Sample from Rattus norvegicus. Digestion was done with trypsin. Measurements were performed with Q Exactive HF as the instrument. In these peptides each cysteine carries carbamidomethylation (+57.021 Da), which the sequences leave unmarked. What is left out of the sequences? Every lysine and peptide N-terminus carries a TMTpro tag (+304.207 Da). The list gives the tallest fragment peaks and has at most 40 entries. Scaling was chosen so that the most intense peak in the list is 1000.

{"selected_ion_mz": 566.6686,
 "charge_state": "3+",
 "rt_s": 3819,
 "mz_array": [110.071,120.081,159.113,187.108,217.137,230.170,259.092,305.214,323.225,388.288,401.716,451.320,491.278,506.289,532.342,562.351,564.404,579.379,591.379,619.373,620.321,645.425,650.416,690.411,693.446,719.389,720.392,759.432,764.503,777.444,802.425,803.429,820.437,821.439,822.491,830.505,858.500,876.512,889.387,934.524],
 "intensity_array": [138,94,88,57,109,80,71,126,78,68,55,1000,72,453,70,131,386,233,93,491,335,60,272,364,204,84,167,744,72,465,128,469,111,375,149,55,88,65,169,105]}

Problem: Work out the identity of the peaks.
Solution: 451.320 [y1 +K]; 564.404 [y2 +L]; 693.446 [y3 +E]; 822.491 [y4 +E]; 506.289 [b2 +SN]; 619.373 [b3 +L]; 690.411 [b4 +A]; 777.444 [b5 +S]; 876.512 [b6 +V]; 759.432 [b5-H2O]; 858.500 [b6-H2O]; 591.379 [a3]; 159.113 [internal SV-CO]; 187.108 [internal SV]; 259.092 [internal EE]; 305.214 [intact tag]

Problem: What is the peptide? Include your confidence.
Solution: SNLASVEELK (confidence 99%)

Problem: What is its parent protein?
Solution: Pyruvate dehydrogenase E1 component subunit alpha, somatic form, mitochondrial (Pdha1, P26284), residues 327 to 336 (not unique: other genes encoding it, 1).

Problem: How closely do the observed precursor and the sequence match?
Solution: A theoretical m/z of 566.6692 puts the error at -1.0 ppm.

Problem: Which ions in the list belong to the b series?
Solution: b2, b3, b4, b5 and b6.